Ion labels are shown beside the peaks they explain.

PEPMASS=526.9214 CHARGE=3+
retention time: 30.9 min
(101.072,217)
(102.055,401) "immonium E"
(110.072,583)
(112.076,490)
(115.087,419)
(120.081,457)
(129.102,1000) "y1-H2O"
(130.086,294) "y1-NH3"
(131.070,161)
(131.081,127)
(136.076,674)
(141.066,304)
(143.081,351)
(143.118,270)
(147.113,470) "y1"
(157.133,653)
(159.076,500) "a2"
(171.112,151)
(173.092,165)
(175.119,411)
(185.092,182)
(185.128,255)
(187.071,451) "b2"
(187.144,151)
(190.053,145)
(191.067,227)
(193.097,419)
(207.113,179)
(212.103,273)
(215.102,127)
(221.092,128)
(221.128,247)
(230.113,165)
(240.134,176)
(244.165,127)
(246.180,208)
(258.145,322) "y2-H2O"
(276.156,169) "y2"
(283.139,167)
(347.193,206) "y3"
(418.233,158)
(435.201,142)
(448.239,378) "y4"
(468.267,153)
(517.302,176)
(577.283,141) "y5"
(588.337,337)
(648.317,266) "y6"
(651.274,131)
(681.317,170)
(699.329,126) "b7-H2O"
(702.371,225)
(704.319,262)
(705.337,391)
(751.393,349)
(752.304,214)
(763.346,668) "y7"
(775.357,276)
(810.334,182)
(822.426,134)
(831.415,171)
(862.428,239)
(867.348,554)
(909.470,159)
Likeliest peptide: GETTTK[Formyl]AVDAETAEK [45%]; GET[Formyl]TTKAVDAETAEK [10%]; [Formyl]-GETTTKAVDAETAEK [10%]; GETT[Formyl]TKAVDAETAEK [10%]; anything else [25%]

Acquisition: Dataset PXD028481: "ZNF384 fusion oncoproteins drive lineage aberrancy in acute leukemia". The sample material stems from Homo sapiens. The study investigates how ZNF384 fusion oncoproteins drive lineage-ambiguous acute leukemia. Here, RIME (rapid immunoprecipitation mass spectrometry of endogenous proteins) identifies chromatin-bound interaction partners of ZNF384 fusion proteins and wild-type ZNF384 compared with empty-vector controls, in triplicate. The enzyme used for digestion was trypsin. Which instrument and fragmentation? Q Exactive and HCD.